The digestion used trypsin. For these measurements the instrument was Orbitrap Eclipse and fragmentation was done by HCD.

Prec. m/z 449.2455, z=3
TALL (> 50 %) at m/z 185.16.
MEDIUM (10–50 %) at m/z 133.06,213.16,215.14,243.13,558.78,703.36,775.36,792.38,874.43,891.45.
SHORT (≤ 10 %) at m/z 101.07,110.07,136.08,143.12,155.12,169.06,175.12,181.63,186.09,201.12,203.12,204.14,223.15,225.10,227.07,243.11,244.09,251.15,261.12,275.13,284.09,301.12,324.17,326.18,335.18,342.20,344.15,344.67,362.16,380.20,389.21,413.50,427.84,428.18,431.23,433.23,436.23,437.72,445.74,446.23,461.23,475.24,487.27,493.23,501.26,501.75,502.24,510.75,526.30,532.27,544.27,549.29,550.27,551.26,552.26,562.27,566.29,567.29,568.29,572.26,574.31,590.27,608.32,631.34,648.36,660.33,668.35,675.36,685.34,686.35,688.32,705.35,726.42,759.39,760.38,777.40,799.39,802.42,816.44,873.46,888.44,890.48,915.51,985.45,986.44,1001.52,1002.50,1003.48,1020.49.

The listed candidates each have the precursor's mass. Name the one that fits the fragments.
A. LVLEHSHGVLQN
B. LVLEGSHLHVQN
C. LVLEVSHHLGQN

LVLEVSHHLGQN (C). Matched b and y ions by option: 10 for A, 8 for B and 13 for C.

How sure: secure
Fragment ions:
133.06,y1
261.12,y2
431.23,y4
568.29,y5
705.35,y6
792.38,y7
891.45,y8
446.23,y8^2
1020.49,y9
510.75,y9^2
567.29,y10^2
213.16,b2
915.51,b8
243.11,y2-18
244.09,y2-17
301.12,y3-17
551.26,y5-17
688.32,y6-17
344.67,y6-17^2
775.36,y7-17
874.43,y8-17
437.72,y8-17^2
1003.48,y9-17
501.75,y9-18^2
502.24,y9-17^2
558.78,y10-17^2
608.32,y11-17^2
185.16,a2
186.09,int GQ
215.14,int LE-28
223.15,int HL-28
225.10,int SH
243.13,int LE
251.15,int HL
275.13,int HH
324.17,int VSH
342.20,int VLE
344.15,int SHH-18
362.16,int SHH
436.23,int HLGQ
461.23,int VSHH
475.24,int SHHL
101.07,Q immonium
110.07,H immonium